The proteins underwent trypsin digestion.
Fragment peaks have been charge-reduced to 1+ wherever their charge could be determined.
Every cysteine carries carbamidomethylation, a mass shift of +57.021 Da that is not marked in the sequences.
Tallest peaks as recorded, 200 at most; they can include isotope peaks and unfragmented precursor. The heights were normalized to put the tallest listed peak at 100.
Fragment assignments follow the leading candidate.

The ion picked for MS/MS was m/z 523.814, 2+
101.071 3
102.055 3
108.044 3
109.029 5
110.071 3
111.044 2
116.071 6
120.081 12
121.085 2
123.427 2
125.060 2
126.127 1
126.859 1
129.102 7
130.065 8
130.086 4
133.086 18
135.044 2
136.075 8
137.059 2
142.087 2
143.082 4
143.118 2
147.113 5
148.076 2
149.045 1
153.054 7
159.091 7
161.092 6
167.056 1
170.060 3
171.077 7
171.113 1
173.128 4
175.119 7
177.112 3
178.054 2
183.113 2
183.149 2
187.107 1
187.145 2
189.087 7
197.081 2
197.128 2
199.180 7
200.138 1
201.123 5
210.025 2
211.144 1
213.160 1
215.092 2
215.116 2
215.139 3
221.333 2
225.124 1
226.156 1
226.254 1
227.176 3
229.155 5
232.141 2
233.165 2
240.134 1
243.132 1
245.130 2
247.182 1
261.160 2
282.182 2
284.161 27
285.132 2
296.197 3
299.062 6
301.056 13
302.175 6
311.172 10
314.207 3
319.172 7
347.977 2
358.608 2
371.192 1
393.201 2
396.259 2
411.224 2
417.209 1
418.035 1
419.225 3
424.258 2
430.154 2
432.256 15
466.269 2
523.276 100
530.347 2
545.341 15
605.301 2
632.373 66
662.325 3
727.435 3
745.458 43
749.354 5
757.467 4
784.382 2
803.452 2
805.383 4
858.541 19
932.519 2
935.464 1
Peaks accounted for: 632.373 y(6), 745.458 y(7), 284.161 b(3)-H2O, 858.541 y(8), 432.256 y(4), 545.341 y(5), 189.087 b(2), 319.172 y(3), 171.077 b(2)-H2O, 175.119 y(1), 199.180 internal-LL-CO, 161.092 a(2), 201.123 internal-LS, 173.128 internal-LS-CO, 227.176 internal-LL, 215.139 internal-TL, 314.207 internal-LLS, 296.197 internal-LLS-H2O, 232.141 y(2), 197.128 internal-TL-H2O, 187.145 internal-TL-CO, 215.116 y(2)-NH3, 183.113 internal-LS-H2O
Best match: STLLSLLSGR, 99%
Calculated monoisotopic mass: 1045.6132 Da; Cleavages seen: 8 of 9; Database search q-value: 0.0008; Observed mass: 1045.613 Da